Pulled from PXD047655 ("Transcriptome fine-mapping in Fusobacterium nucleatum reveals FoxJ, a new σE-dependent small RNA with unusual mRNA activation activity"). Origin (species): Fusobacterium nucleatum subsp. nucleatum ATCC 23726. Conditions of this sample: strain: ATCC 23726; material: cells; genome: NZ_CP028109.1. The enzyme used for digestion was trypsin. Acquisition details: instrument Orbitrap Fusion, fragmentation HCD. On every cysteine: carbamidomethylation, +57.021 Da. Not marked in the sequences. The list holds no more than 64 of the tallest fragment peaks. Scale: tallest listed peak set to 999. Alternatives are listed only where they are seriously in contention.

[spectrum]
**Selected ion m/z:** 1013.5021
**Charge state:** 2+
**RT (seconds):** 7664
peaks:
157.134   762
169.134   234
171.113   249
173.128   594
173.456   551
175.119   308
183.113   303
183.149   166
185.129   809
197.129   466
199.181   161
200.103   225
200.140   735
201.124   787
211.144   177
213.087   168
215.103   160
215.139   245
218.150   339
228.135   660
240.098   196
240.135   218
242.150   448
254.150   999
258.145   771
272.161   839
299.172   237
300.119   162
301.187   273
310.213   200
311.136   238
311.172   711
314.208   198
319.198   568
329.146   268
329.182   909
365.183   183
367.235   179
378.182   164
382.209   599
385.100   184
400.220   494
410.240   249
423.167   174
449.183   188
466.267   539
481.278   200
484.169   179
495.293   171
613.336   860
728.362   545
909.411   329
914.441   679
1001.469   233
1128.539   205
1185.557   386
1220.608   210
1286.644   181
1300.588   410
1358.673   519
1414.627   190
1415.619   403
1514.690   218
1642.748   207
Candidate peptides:
#1 AISLGAVDNGDVWDFFTAK, probability 0.98
Monoisotopic mass: 2024.9844 Da; Cleavages seen: 11 of 18; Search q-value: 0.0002; From protein: Alcohol dehydrogenase, iron-dependent (bdhA, D5RDA9); Protein's organism: Fusobacterium nucleatum; Neutral mass: 2024.990 Da
Annotated peaks: 218.15: y2; 319.20: y3; 466.27: y4; 613.34: y5; 728.36: y6; 914.44: y7; 1128.54: y9; 1185.56: y10; 1414.63: y12; 185.13: b2; 272.16: b3; 200.14: y2-H2O; 201.12: y2-NH3; 301.19: y3-H2O; 254.15: b3-H2O; 367.24: b4-H2O; 495.29: b6-H2O; 157.13: a2; 228.14: int. GAV; 240.14: int. SLG-H2O; 242.15: int. LGA; 258.15: int. SLG; 314.21: int. ISL; 329.15: int. VDN; 329.18: int. SLGA; 449.18: int. WDF